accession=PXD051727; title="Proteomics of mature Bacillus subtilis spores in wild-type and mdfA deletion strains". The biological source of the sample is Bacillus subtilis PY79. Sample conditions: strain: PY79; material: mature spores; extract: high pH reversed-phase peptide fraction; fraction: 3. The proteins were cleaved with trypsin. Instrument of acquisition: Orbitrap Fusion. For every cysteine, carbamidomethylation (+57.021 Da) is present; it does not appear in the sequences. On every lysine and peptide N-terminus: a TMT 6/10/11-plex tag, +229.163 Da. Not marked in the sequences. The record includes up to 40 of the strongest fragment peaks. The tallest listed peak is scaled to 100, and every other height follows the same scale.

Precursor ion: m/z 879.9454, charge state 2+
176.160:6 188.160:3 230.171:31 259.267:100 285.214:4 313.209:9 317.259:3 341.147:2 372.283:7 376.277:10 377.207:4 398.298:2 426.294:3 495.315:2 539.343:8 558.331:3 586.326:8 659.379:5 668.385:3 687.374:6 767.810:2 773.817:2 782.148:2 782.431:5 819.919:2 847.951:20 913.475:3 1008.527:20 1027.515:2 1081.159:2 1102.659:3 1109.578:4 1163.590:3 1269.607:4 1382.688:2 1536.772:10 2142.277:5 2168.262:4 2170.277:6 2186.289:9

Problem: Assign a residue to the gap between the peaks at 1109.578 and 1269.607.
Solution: They sit 160.029 apart, and that matches cysteine (C) with carbamidomethylation (residue mass 160.031).

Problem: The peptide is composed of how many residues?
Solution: 10 residues long.

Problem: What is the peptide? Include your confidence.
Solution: M(ox)ICTPENEYK [secure]

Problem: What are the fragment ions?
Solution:
y1: 376.277
y2: 539.343
y3: 668.385
y4: 782.431
y6: 1008.527
y7: 1109.578
y8: 1269.607
y9: 1382.688
b1: 377.207
b2-CH4SO: 426.294
b3-CH4SO: 586.326
b4-CH4SO: 687.374
b6-CH4SO: 913.475
b7-CH4SO: 1027.515
p-CH4SO++: 847.951
cleaved tag: 230.171

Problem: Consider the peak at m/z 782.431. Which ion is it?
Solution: m/z 782.431 is due to y4, that is, the last 4 residues (NEYK), charge 1+.

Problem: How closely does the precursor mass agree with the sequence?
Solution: The computed m/z is 879.9440; the error is therefore +1.6 ppm.

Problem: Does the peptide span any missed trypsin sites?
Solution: It has none.

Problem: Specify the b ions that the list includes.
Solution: b1.